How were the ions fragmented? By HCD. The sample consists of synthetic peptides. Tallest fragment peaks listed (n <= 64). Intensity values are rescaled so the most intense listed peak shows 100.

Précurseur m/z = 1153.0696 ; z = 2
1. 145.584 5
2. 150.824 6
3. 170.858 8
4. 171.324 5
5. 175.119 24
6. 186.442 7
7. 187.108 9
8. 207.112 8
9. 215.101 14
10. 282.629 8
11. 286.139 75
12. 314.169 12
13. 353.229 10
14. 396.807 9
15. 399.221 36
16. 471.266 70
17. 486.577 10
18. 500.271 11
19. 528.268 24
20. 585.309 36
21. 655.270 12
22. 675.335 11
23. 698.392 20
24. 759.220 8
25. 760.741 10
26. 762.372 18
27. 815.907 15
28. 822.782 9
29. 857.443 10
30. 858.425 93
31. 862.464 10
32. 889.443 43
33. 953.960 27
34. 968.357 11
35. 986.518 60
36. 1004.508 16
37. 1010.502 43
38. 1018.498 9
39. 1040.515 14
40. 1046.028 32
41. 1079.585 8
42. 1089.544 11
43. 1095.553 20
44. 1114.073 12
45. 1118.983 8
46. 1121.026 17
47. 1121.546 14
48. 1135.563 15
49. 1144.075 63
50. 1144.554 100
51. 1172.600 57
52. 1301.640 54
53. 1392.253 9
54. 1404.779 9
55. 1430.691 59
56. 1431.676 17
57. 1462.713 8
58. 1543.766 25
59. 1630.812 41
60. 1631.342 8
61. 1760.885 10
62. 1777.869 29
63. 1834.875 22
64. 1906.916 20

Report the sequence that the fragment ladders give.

From precursor m/z 1153.0696 and charge 2+, the neutral mass comes to 2304.125 Da.

Reading the y ions from the C-terminus, with water plus a proton (19.018) as the start:
y1 175.119: +156.101 = R
y? 471.266: +296.147 = an open gap
y? 585.309: +114.043 = N
y? 698.392: +113.083 = L/I
y? 858.425: +160.033 = C(+57.02)
y? 986.518: +128.093 = K
y? 1172.600: +186.082 = W
y? 1301.640: +129.040 = E
y? 1430.691: +129.051 = E
y? 1543.766: +113.075 = L/I
y? 1630.812: +87.046 = S
y? 1777.869: +147.057 = F
y? 1906.916: +129.047 = E
Delta (MH+ - last y): 398.22 = an open gap

Start at 1.007 (a proton) and follow the b series from the N-terminus:
b2 215.101: +214.094 = possibly D + V (order not shown)
b3 286.139: +71.038 = A
b4 399.221: +113.082 = L/I
b5 528.268: +129.047 = E
b6 675.335: +147.067 = F
b7 762.372: +87.037 = S
b9 1004.508: +242.136 = possibly E + L/I, or K + N (order not shown)
b? 1834.875: +830.367 = an open gap

Result: [214.094]ALEFSLEEWKC[+57.0215]LN[296.147]R, incomplete where a mass is shown. Leu and Ile weigh the same, so both are written L.

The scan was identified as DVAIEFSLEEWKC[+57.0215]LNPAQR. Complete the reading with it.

214.094: DV, 214.095 by calculation
296.147: PAQ, 296.148 by calculation
Calculated mass 2304.121 Da; observed 2304.125 Da.

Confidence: confident
Peak labels: prec-NH3²⁺ at 1144.554, y7 at 858.425, b3 at 286.139, y4 at 471.266, prec-H2O²⁺ at 1144.075, y8 at 986.518, y11 at 1430.691, y9 at 1172.600, y10 at 1301.640, y16²⁺ at 1010.502, y14²⁺ at 889.443, y13 at 1630.812, b4 at 399.221, y5 at 585.309, y17²⁺ at 1046.028, y14 at 1777.869, y15²⁺ at 953.960, y12 at 1543.766, y1 at 175.119, b5 at 528.268, b15 at 1834.875, y15 at 1906.916, y18²⁺ at 1095.553, y6 at 698.392, b7 at 762.372, b9 at 1004.508, y13²⁺ at 815.907, b2 at 215.101, internal AIE at 314.169, a5 at 500.271, b6 at 675.335, b8-H2O at 857.443, a2 at 187.108